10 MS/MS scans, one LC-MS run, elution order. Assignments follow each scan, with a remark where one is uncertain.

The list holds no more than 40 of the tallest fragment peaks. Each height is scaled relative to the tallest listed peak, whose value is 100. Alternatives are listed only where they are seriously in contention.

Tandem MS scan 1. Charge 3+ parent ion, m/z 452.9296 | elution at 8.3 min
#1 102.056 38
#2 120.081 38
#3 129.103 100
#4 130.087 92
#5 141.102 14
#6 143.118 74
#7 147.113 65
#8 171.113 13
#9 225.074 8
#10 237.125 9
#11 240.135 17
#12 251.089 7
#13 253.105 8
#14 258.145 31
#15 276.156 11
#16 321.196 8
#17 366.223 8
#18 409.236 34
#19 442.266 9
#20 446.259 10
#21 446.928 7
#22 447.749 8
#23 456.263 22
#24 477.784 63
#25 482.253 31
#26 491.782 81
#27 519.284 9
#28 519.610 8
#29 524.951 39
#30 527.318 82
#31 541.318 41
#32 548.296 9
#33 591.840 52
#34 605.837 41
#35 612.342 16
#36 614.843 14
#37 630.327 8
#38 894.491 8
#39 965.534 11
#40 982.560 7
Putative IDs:
- ASLRGRAAGAAVEK (prob. 0.90)
Elemental formula: C56H101N21O18; Mass error: +2.7 ppm; Bonds covered: 5 of 13; Protein: Histidinol dehydrogenase (hisD, A0A0K2G8J1); Taxon: Nitrospira moscoviensis
Peaks accounted for: E immonium at 102.056 | y1-H2O at 129.103 | y1-NH3 at 130.087 | y1 at 147.113 | y2-H2O at 258.145 | y2 at 276.156 | b6++ at 321.196 | y4 at 446.259 | parent-H2O+++ at 446.928 | b10-NH3++ at 447.749 | b10++ at 456.263 | b11++ at 491.782 | b12++ at 541.318 | b13++ at 605.837 | b10-NH3 at 894.491 | b11-NH3 at 965.534 | b11 at 982.560

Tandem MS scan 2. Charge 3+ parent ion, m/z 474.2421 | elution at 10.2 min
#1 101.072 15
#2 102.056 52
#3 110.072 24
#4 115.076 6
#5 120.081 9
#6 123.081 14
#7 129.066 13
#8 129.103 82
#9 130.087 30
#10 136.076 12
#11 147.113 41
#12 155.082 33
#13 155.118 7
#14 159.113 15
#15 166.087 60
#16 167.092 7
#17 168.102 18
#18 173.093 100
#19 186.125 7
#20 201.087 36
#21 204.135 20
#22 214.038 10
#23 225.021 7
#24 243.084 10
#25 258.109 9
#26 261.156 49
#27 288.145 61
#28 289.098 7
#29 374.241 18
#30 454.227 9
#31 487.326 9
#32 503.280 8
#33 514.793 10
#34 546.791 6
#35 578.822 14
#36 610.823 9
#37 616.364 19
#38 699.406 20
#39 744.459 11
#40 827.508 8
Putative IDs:
- AEGASNM(ox)KELLGGK (prob. 0.99)
Elemental formula: C58H101N17O22S; Mass error: +1.2 ppm; Bonds covered: 10 of 13; Protein: Pyruvate, phosphate dikinase (ppdK, A0A0K2GF53); Taxon: Nitrospira moscoviensis
Peaks accounted for: GA-CO internal at 101.072 | E immonium at 102.056 | GA internal at 129.066 | y1-H2O at 129.103 | y1-NH3 at 130.087 | y1 at 147.113 | a2 at 173.093 | y2-H2O at 186.125 | b2 at 201.087 | y2 at 204.135 | b3 at 258.109 | y3 at 261.156 | y4 at 374.241 | y5 at 487.326 | y10-CH4SO++ at 514.793 | y10++ at 546.791 | y12-CH4SO++ at 578.822 | y12++ at 610.823 | y6 at 616.364 | y7 at 744.459

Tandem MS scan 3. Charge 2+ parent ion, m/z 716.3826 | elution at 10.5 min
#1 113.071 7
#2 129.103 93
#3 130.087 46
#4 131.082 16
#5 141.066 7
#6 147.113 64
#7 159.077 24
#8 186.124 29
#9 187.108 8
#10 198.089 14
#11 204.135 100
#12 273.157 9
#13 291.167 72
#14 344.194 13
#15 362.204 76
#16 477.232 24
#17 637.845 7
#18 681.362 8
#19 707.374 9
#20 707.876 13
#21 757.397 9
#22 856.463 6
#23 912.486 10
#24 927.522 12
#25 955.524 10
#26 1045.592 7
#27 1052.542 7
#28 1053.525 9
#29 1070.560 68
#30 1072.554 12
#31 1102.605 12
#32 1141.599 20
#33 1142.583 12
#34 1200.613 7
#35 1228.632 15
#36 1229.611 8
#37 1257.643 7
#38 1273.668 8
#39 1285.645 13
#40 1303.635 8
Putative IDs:
- ASGNGTIRVVDASGK (prob. 0.99)
Elemental formula: C58H102N20O22; Mass error: +2.0 ppm; Bonds covered: 8 of 14; Protein: Isocitrate dehydrogenase [NADP] (idh, A0A0K2G8E9); Taxon: Nitrospira moscoviensis
Peaks accounted for: y1-H2O at 129.103 | y1-NH3 at 130.087 | a2 at 131.082 | b2-H2O at 141.066 | y1 at 147.113 | b2 at 159.077 | y2-H2O at 186.124 | y2-NH3 at 187.108 | b3-H2O at 198.089 | y2 at 204.135 | y3-H2O at 273.157 | y3 at 291.167 | y4-H2O at 344.194 | y4 at 362.204 | y5 at 477.232 | parent-H2O++ at 707.374 | parent-NH3++ at 707.876 | b8 at 757.397 | b9 at 856.463 | y9-NH3 at 927.522 | b11-H2O at 1052.542 | b11-NH3 at 1053.525 | b11 at 1070.560 | b12 at 1141.599 | b13 at 1228.632 | b14 at 1285.645

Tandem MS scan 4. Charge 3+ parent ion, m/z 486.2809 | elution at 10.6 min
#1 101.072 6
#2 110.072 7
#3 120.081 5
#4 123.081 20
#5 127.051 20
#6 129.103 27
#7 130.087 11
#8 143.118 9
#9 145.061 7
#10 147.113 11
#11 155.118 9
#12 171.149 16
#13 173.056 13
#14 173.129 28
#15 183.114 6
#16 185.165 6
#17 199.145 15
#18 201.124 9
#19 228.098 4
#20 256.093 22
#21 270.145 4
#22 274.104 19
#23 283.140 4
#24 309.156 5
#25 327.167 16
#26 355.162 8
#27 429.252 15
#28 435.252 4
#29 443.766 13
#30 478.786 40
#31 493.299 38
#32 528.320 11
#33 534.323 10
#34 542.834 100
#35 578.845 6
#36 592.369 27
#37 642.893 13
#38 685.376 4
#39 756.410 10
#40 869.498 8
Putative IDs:
- GDTVVVIAGRERGK (prob. 0.90)
Elemental formula: C61H109N21O20; Mass error: +3.5 ppm; Bonds covered: 6 of 13; Protein: Large ribosomal subunit protein uL24 (rplX, A0A0K2G9M7); Taxon: Nitrospira moscoviensis
Peaks accounted for: y1-H2O at 129.103 | y1-NH3 at 130.087 | a2 at 145.061 | y1 at 147.113 | VV-CO internal at 171.149 | b2 at 173.056 | TV-CO internal at 173.129 | TV-H2O internal at 183.114 | VV internal at 199.145 | TV internal at 201.124 | b3-H2O at 256.093 | b3 at 274.104 | b4-H2O at 355.162 | y8-NH3++ at 435.252 | y8++ at 443.766 | y9++ at 493.299 | y10-NH3++ at 534.323 | y10++ at 542.834 | y11++ at 592.369 | y12++ at 642.893 | y6-NH3 at 685.376 | y7-NH3 at 756.410 | y8-NH3 at 869.498

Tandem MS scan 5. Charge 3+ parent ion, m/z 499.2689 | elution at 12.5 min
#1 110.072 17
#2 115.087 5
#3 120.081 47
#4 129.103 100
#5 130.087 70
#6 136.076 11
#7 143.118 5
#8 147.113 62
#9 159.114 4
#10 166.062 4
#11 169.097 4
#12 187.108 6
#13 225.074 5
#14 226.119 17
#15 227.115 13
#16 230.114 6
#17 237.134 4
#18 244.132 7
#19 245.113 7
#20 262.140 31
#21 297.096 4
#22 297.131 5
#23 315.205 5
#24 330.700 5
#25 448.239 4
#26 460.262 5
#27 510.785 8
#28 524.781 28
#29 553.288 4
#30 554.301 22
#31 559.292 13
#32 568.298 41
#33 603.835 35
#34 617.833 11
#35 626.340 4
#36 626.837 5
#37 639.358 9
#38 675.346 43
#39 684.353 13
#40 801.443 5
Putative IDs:
- SRLFRSATESVDK (prob. 0.99)
Elemental formula: C63H106N20O22; Mass error: +3.9 ppm; Bonds covered: 7 of 12; Protein: Large ribosomal subunit protein bL20 (rplT, A0A0K2G7B9); Taxon: Nitrospira moscoviensis
Peaks accounted for: F immonium at 120.081 | y1-H2O at 129.103 | y1-NH3 at 130.087 | y1 at 147.113 | SV-CO internal at 159.114 | SV-H2O internal at 169.097 | SV internal at 187.108 | b2-NH3 at 227.115 | y2-H2O at 244.132 | y2-NH3 at 245.113 | y2 at 262.140 | b5++ at 330.700 | y4 at 448.239 | b8++ at 460.262 | b9++ at 524.781 | b10-H2O++ at 559.292 | b10++ at 568.298 | b11++ at 617.833 | y11++ at 626.837 | b12++ at 675.346 | b7-NH3 at 801.443

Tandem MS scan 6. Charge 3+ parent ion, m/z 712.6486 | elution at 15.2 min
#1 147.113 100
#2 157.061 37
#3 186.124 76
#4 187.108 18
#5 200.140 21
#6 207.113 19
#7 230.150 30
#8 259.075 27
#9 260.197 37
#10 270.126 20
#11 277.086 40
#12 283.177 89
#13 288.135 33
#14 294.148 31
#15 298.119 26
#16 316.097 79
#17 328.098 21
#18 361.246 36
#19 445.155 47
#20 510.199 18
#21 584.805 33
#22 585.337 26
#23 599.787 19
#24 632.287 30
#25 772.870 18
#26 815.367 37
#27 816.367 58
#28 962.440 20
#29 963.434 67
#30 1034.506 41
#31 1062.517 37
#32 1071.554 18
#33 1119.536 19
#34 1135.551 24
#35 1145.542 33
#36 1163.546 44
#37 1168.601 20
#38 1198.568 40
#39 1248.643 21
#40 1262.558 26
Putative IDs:
- EWM(ox)EPGKPPAESEGTAEM(ox)K (prob. 0.60)
Peaks accounted for: y1 at 147.113 | y2-CH4SO at 230.150 | a2 at 288.135 | y2 at 294.148 | b2-H2O at 298.119 | b3-H2O at 445.155 | y15++ at 772.870 | y12 at 1262.558

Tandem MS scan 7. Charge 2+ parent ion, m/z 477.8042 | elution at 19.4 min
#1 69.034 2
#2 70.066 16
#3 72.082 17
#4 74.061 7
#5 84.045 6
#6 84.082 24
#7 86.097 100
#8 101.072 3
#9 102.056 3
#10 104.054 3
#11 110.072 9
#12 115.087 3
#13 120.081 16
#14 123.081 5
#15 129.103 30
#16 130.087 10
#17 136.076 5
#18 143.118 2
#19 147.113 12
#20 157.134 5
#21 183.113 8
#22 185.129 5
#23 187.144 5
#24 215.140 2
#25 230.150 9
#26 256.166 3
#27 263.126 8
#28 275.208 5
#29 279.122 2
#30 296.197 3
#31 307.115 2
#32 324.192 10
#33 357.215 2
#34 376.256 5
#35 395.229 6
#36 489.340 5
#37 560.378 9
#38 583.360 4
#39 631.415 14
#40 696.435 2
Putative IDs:
- (pyro)-QVIAALTKK (prob. 0.99)
Elemental formula: C44H79N11O12; Mass error: +3.0 ppm; Bonds covered: 6 of 8; Protein: 3-dehydroquinate synthase (aroB, A0A0K2G9M9); Taxon: Nitrospira moscoviensis
Peaks accounted for: V immonium at 72.082 | T immonium at 74.061 | a1 at 84.045 | K-NH3 immonium at 84.082 | L/I immonium at 86.097 | Q immonium at 101.072 | y1-H2O at 129.103 | y1-NH3 at 130.087 | y1 at 147.113 | IA-CO internal at 157.134 | a2 at 183.113 | IA internal at 185.129 | LT-CO internal at 187.144 | LT internal at 215.140 | TK internal at 230.150 | IAA internal at 256.166 | y2 at 275.208 | a3 at 296.197 | b3 at 324.192 | AALT internal at 357.215 | y3 at 376.256 | b4 at 395.229 | y4 at 489.340 | y5 at 560.378 | y6 at 631.415

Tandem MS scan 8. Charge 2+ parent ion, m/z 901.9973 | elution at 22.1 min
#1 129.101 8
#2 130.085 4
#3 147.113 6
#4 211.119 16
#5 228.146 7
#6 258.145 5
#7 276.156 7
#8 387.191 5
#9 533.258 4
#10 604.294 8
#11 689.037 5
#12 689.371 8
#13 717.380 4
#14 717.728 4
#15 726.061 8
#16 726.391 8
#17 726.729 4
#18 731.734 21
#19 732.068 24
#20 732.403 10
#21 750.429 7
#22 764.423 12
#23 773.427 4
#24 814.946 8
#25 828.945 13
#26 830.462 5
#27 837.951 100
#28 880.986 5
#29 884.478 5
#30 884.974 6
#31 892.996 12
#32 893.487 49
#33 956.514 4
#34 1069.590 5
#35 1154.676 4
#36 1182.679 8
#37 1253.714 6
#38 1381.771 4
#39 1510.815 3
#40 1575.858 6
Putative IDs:
- ARSLNFQRLLAQEEK (prob. 0.99)
Elemental formula: C78H131N25O24; Mass error: +0.1 ppm; Bonds covered: 8 of 14; Protein: LysM domain-containing protein (NITMOv2_2298, A0A0K2GCW8); Taxon: Nitrospira moscoviensis
Peaks accounted for: y1-H2O at 129.101 | y1-NH3 at 130.085 | y1 at 147.113 | b2-NH3 at 211.119 | b2 at 228.146 | y2-H2O at 258.145 | y2 at 276.156 | y3-H2O at 387.191 | y4 at 533.258 | y5 at 604.294 | b6 at 689.371 | y6 at 717.380 | b13++ at 764.423 | b14++ at 828.945 | y7 at 830.462 | parent-H2O++ at 892.996 | parent-NH3++ at 893.487 | b8-NH3 at 956.514 | b9-NH3 at 1069.590 | b10-NH3 at 1182.679 | b11-NH3 at 1253.714 | b12-NH3 at 1381.771 | b13-NH3 at 1510.815 | y13 at 1575.858

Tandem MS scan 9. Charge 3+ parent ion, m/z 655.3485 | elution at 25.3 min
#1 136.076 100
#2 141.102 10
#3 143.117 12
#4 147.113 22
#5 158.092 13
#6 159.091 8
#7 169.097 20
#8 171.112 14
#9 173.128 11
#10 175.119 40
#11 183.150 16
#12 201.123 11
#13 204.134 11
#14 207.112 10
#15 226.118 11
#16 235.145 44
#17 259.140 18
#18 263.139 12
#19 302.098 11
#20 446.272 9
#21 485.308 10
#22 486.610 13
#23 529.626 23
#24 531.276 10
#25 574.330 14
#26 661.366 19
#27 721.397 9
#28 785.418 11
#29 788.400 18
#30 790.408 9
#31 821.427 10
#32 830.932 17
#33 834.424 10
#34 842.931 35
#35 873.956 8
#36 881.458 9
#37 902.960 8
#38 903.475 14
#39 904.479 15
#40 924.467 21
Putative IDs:
- VYDELRERLESGAGITR (prob. 0.99)
Elemental formula: C83H138N26O29; Mass error: +5.8 ppm; Bonds covered: 9 of 16; Protein: Transmembrane protein (NITMOv2_0427, A0A0K2G7D0); Taxon: Nitrospira moscoviensis
Peaks accounted for: Y immonium at 136.076 | GI-CO internal at 143.117 | y1-NH3 at 158.092 | GI internal at 171.112 | y1 at 175.119 | a2 at 235.145 | y2-NH3 at 259.140 | b2 at 263.139 | y4 at 446.272 | y14+++ at 529.626 | b8++ at 531.276 | y6 at 574.330 | y7 at 661.366 | y14-NH3++ at 785.418 | b14++ at 788.400 | y8 at 790.408 | y15-NH3++ at 842.931 | y9 at 903.475 | y9 iso1 at 904.479 | y16-NH3++ at 924.467

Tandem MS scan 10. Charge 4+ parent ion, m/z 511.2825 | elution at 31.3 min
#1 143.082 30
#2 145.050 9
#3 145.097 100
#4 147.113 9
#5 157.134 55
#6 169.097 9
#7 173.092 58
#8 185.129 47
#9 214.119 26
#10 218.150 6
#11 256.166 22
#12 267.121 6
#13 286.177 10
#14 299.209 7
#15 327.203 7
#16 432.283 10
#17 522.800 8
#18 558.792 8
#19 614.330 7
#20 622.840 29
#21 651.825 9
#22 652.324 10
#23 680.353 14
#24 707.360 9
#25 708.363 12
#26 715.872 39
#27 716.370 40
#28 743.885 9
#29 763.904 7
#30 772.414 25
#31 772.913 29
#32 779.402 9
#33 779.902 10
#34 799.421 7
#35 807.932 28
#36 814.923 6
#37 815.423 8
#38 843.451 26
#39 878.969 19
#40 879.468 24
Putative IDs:
- TAIAAALADAENRARDLTAK (prob. 0.99)
Elemental formula: C85H148N28O30; Mass error: +4.5 ppm; Bonds covered: 12 of 19; Protein: OmpA-like domain-containing protein (NITMOv2_2507, A0A0K2GD97); Taxon: Nitrospira moscoviensis
Peaks accounted for: AA internal at 143.082 | a2 at 145.097 | y1 at 147.113 | AI-CO internal at 157.134 | b2 at 173.092 | AI internal at 185.129 | AAA internal at 214.119 | y2 at 218.150 | AIA internal at 256.166 | b3 at 286.177 | AIAA internal at 327.203 | y4 at 432.283 | y9++ at 522.800 | y11-NH3++ at 614.330 | y11++ at 622.840 | y12++ at 680.353 | y13-NH3++ at 707.360 | y13++ at 715.872 | y13++ iso1 at 716.370 | y14-NH3++ at 763.904 | y14++ at 772.414 | y14++ iso1 at 772.913 | y15-NH3++ at 799.421 | y15++ at 807.932 | y16++ at 843.451 | y17++ at 878.969 | y17++ iso1 at 879.468

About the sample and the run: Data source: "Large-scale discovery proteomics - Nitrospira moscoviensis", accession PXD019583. Sample species: Nitrospira moscoviensis. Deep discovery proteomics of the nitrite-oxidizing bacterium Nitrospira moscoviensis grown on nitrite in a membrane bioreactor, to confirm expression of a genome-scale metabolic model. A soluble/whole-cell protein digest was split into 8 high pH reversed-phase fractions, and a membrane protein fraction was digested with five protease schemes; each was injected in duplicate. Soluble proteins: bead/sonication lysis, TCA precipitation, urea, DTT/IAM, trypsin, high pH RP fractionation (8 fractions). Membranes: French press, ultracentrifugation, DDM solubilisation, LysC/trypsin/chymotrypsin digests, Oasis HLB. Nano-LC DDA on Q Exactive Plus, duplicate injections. Experimental condition: strain: M-1; genome: NZ_CP011801.1; material: cells; medium: NOB mineral salts medium with nitrite; setting: membrane bioreactor, steady state; extract: membrane protein fraction (DDM solubilised). The proteins had been digested by trypsin.